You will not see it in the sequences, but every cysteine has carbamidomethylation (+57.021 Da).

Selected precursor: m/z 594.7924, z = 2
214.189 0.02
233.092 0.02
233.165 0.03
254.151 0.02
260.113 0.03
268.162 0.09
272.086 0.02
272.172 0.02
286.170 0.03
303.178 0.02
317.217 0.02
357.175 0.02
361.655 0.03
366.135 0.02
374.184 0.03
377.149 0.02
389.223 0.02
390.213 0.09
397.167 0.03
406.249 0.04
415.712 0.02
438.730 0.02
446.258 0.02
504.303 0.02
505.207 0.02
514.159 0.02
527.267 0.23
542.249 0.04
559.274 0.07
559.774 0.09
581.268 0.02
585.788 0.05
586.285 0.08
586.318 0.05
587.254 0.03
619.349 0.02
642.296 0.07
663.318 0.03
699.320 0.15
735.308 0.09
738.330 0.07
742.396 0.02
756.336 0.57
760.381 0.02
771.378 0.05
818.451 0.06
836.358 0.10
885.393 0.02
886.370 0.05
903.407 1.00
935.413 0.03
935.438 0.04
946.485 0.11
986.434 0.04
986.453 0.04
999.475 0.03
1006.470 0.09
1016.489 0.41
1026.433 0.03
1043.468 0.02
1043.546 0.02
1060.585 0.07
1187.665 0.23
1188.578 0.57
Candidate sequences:
* ATLFGGDHSAGR | 99%
Theoretical neutral mass: 1187.5683 Da | Mass error: +1.6 ppm | Explained intensity: 67% | Bond coverage: 9 of 11 | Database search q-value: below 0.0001 | Protein: Acetyltransferase (CCNA_01147, A0A0H3C785) | Organism: Caulobacter vibrioides | Measured neutral mass: 1187.570 Da | Order taken from the database: A10-R12
Peak assignments:
* 268.162 = b3-H2O
* 303.178 = y3
* 377.149 = internal FGGD
* 390.213 = y4
* 527.267 = y5
* 559.274 = y11++
* 559.774 = y11++ M+1
* 585.788 = parent-H2O++
* 586.285 = parent-NH3++
* 642.296 = y6
* 699.320 = y7
* 738.330 = y8-H2O
* 756.336 = y8
* 885.393 = y9-H2O
* 886.370 = y9-NH3
* 903.407 = y9
* 999.475 = y10-NH3
* 1016.489 = y10
* 1188.578 = parent

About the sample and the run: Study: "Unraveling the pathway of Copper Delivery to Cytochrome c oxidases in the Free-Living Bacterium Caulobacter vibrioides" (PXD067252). The sample was prepared from Caulobacter vibrioides NA1000. Conditions of this sample: strain: NA1000; material: whole cells. Digestion: trypsin. Spectra from timsTOF Pro.